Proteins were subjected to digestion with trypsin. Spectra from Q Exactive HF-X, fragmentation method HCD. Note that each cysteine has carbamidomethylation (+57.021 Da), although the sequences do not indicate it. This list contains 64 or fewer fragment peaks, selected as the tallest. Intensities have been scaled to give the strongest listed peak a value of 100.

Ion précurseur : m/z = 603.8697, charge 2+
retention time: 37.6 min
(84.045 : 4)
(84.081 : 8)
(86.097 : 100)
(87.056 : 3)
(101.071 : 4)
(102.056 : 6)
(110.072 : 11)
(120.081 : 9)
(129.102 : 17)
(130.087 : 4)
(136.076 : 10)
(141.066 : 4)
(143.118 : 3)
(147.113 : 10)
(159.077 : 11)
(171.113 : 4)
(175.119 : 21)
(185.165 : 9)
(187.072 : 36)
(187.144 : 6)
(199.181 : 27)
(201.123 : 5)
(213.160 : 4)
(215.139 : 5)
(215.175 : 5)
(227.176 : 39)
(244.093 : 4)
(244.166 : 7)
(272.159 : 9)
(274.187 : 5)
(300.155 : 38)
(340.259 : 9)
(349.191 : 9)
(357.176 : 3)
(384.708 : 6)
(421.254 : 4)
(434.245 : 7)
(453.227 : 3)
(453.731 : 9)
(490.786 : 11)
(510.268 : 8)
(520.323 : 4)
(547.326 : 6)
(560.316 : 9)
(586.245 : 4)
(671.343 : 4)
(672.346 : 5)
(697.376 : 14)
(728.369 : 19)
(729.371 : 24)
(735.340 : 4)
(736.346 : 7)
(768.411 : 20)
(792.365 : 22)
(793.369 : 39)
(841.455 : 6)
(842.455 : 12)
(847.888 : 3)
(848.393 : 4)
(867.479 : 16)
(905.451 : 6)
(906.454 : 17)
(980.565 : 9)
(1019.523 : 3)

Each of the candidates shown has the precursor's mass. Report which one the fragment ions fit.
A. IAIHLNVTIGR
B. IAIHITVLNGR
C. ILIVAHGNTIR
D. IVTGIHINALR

Chosen: C (ILIVAHGNTIR).

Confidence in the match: 0.99
What each peak is: immonium L/I 86.097, immonium N 87.056, immonium H 110.072, internal VA-CO 143.118, internal VA 171.113, y1 175.119, internal IV-CO 185.165, internal TI-CO 187.144, a2 199.181, internal IV 213.160, internal TI 215.139, b2 227.176, b3 340.259, y6^2+ 349.191, y7^2+ 384.708, internal IVAH 421.254, y8^2+ 434.245, y9^2+ 490.786, y10^2+ 547.326, y5 560.316, y6 697.376, y7 768.411, y8 867.479, y9 980.565